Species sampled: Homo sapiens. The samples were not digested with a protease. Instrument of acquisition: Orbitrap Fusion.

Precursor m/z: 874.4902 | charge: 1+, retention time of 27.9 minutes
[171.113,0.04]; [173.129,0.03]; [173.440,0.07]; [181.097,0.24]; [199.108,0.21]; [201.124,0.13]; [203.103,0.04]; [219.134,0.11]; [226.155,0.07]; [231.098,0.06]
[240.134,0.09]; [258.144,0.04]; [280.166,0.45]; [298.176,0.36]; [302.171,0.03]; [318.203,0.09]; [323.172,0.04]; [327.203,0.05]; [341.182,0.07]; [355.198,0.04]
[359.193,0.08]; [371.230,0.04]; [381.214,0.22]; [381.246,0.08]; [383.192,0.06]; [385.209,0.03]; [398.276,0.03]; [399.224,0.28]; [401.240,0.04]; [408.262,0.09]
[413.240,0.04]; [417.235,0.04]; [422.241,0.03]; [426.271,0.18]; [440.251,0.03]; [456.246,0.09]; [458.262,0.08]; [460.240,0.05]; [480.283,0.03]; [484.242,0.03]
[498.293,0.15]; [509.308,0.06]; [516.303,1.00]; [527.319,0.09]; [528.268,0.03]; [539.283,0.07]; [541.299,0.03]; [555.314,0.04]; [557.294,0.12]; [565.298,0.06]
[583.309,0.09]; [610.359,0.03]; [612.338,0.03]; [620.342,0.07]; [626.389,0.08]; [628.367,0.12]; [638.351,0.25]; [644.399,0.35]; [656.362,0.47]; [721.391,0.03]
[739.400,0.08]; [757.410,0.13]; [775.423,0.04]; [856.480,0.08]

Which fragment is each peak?
| m/z | ion |
|---|---|
| 219.134 | y2+ +TV |
| 318.203 | y3+ +V |
| 516.303 | y5+ +PT |
| 644.399 | y6+ +K |
| 231.098 | b2+ +TE |
| 359.193 | b3+ +K |
| 456.246 | b4+ +P |
| 557.294 | b5+ +T |
| 656.362 | b6+ +V |
| 757.410 | b7+ +T |
| 201.124 | y2-H2O+ |
| 401.240 | y4-H2O+ |
| 498.293 | y5-H2O+ |
| 626.389 | y6-H2O+ |
| 539.283 | b5-H2O+ |
| 638.351 | b6-H2O+ |
| 739.400 | b7-H2O+ |
| 203.103 | a2+ |
| 628.367 | a6+ |
| 856.480 | precursor-H2O+ |
| 171.113 | internal-PT-CO |
| 181.097 | internal-PT-H2O |
| 199.108 | internal-PT |
| 226.155 | internal-KP |
| 240.134 | internal-EK-H2O |
| 258.144 | internal-EK |
| 280.166 | internal-PTV-H2O |
| 298.176 | internal-PTV |
| 302.171 | internal-TVT |
| 327.203 | internal-KPT |
| 355.198 | internal-EKP |
| 399.224 | internal-PTVT |
| 426.271 | internal-KPTV |

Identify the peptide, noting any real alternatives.
TEKPTVTV
Probability correct: 99%